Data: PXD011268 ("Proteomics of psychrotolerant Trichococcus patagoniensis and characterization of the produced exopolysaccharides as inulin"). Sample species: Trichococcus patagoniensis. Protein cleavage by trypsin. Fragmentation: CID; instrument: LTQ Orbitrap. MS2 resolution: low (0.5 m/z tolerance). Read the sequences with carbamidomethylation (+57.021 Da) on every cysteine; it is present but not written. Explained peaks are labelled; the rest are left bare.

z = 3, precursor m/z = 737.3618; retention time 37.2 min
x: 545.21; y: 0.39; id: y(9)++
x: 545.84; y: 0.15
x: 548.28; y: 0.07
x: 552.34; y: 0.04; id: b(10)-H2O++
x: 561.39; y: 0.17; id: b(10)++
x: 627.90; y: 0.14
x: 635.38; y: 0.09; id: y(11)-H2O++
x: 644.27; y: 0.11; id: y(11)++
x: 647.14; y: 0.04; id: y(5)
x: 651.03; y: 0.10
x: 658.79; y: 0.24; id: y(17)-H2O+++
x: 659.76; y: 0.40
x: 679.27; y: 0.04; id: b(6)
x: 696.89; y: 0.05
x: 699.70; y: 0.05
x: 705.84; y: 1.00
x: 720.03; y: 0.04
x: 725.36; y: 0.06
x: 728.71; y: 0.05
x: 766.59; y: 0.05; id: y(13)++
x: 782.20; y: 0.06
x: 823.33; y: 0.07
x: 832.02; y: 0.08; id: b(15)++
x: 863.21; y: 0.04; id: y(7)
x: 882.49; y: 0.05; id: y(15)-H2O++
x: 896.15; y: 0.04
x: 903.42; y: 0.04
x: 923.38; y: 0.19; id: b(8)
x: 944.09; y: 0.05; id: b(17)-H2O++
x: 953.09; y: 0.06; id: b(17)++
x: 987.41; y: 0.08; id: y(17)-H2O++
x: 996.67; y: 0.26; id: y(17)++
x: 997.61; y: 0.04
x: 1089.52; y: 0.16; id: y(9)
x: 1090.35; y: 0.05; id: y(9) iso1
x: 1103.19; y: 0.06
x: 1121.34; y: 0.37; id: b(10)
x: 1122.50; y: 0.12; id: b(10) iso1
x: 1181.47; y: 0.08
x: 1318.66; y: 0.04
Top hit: FAPIHIDEPTPEESVEIMR (99%)
Calculated monoisotopic mass: 2209.0725 Da
Error: -4.0 ppm
Bond coverage: 8 of 18
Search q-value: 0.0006
From protein: ATP-dependent Clp protease ATP-binding subunit ClpC (C8U37_12244, A0A2T5IC84)
Residues: 341-359
Order not shown by the fragments: F1-A2, P3-I6, D7-E8, P9-T10, P11-E12, E13-S14, E16-I17, M18-R19